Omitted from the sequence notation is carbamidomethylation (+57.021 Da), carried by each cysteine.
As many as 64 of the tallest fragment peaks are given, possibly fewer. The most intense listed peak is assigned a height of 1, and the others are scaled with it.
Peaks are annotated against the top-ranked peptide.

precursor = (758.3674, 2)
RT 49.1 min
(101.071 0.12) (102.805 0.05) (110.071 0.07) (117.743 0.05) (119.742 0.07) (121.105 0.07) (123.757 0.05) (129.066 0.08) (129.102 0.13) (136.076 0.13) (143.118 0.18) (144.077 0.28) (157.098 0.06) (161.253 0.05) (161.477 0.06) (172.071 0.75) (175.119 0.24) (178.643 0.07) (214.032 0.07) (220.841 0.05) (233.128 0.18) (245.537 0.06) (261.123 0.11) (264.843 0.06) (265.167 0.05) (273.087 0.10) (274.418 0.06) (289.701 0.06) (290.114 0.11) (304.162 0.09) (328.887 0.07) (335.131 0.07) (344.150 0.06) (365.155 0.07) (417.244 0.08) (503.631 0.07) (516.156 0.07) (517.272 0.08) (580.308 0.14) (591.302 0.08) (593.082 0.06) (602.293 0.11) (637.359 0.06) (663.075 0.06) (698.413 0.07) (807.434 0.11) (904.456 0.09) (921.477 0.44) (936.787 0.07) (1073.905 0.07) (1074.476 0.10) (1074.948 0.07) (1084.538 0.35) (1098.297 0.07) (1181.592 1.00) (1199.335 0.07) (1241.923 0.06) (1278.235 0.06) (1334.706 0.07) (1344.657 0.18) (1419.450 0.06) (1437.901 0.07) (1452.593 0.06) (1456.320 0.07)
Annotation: imm. Q = 101.071, imm. Y = 136.076, a1 = 144.077, b1 = 172.071, y1 = 175.119, internal-YP-CO = 233.128, internal-YP = 261.123, y2 = 304.162, b2 = 335.131, y3 = 417.244, y4 = 580.308, y9^2+ = 591.302, internal-PYNNL = 602.293, y6 = 807.434, y7-NH3 = 904.456, y7 = 921.477, y8 = 1084.538, y9 = 1181.592, y10 = 1344.657
Peptide call: (+43.01)-QYPYNNLYLER
Reliability: very high
Competing matches: none close
Mods: carbamylation on the N-terminus
Calculated monoisotopic mass: 1514.7154 Da
Mass error: +3.2 ppm
Source protein: NADH dehydrogenase [ubiquinone] 1 beta subcomplex subunit 8, mitochondrial (NDUFB8, O95169)
Position in protein: 160-170
Organism: Homo sapiens
Measured neutral mass: 1514.720 Da
Stretches of unproven order: N6-L7

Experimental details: The sample was taken from Homo sapiens. The sample: clinical group: histologically normal; time: adult; material: heart; extract: basic reversed-phase peptide fractionation; method: basic reversed-phase fractionation, LTQ Orbitrap Velos; fraction: 05. Proteins were cut into peptides with trypsin. These are HCD spectra.